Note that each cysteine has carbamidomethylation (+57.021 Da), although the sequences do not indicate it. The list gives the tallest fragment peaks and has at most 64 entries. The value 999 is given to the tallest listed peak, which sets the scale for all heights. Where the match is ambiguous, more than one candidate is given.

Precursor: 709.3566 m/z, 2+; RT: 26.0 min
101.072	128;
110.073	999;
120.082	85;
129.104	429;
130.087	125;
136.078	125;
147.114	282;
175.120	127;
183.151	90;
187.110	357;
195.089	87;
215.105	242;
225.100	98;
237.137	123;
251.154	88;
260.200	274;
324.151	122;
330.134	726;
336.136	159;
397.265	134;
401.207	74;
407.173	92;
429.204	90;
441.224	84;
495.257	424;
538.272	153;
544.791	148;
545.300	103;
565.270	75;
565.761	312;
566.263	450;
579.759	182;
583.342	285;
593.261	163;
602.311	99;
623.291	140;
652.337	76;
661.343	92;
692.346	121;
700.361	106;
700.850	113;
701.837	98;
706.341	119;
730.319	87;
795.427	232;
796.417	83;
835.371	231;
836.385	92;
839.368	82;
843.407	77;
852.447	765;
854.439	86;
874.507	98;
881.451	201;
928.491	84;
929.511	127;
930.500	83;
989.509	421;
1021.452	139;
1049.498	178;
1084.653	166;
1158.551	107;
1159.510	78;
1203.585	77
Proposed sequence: DVDVHGPDWHLK, 99%
Modifications: none | Intensity explained: 67% | Cleavages seen: 9 of 11 | Organism: Homo sapiens | Neutral mass: 1416.699 Da | Order taken from the database: D1-V2, P7-D8
Fragment ions: imm. H at 110.073, y1-H2O at 129.104, y1-NH3 at 130.087, y1 at 147.114, a2 at 187.110, internal HG at 195.089, b2 at 215.105, internal VH at 237.137, internal HL at 251.154, y2 at 260.200, internal WH at 324.151, b3 at 330.134, y3 at 397.265, a4 at 401.207, internal HGPD at 407.173, b4 at 429.204, y8(2+) at 495.257, a5 at 538.272, y9(2+) at 544.791, b5 at 566.263, b10(2+) at 579.759, y4 at 583.342, y10(2+) at 602.311, b6 at 623.291, y6 at 795.427, b8 at 835.371, y7 at 852.447, y8 at 989.509, b9 at 1021.452

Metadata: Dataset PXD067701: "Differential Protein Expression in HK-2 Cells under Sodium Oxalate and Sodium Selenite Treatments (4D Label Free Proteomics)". The sample under study is from Homo sapiens. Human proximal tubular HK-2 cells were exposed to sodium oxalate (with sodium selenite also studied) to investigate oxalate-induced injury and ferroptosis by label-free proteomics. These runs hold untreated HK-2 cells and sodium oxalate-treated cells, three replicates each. Sample details: strain: HK-2; material: cells. Digestion protease: trypsin. The peptide ions were fragmented by HCD; the mass spectrometer was Q Exactive.